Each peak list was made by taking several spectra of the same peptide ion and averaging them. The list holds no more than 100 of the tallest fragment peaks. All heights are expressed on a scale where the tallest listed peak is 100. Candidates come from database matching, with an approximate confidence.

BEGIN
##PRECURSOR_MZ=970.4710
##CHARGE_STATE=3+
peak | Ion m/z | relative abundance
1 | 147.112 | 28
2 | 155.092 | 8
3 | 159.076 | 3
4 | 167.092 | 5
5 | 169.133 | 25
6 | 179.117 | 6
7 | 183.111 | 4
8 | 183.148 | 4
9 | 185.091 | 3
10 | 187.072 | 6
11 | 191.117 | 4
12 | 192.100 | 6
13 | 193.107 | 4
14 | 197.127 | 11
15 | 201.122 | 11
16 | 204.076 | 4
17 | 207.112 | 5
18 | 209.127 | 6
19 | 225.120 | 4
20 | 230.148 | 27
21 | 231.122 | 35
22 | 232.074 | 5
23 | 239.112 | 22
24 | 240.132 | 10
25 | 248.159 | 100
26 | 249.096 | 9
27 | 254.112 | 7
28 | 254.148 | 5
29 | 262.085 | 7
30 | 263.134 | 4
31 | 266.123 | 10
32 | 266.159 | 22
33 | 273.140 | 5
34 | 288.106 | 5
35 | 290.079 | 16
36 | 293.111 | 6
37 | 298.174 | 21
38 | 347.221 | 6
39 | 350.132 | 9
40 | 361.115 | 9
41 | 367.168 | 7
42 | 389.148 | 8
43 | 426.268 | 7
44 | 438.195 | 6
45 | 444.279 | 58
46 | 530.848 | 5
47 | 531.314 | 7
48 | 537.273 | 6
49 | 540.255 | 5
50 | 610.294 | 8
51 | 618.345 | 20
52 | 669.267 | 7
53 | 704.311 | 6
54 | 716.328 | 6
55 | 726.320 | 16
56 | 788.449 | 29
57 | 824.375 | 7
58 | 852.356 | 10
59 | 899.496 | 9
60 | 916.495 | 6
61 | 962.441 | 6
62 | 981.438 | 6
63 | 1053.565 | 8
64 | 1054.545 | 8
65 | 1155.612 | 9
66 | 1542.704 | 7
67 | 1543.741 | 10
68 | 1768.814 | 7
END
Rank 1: ADYEKHK(hex)VYAC(cam)EVTHQGLSSPVTK [0.60]; alternatively ADYEK(hex)HKVYAC(cam)EVTHQGLSSPVTK [0.40]
Localization is not certain.
Labelled peaks, taking the likeliest candidate:
| m/z | ion |
|---|---|
| 147.112 | y1 |
| 159.076 | a2 |
| 169.133 | int(PV-CO) |
| 183.111 | int(VT-H2O) |
| 185.091 | int(SP) |
| 187.072 | b2 |
| 197.127 | int(PV) |
| 201.122 | int(VT) |
| 204.076 | int(AC(cam)-CO) |
| 230.148 | y2-H2O |
| 232.074 | int(AC(cam)) |
| 239.112 | int(TH) |
| 248.159 | y2 |
| 262.085 | int(C(cam)E-CO) |
| 263.134 | int(VY) |
| 266.123 | int(HQ) |
| 266.159 | y5^2 |
| 290.079 | int(C(cam)E) |
| 293.111 | int(YE) |
| 298.174 | int(PVT) |
| 350.132 | b3 |
| 361.115 | int(AC(cam)E) |
| 367.168 | int(THQ) |
| 389.148 | int(C(cam)EV) |
| 426.268 | y4-H2O |
| 444.279 | y4 |
| 531.314 | y5 |
| 618.345 | y6 |
| 726.320 | b6-H2O |
| 788.449 | y8 |
| 916.495 | y9 |
| 1053.565 | y10 |

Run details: Peptide fragmentation: HCD.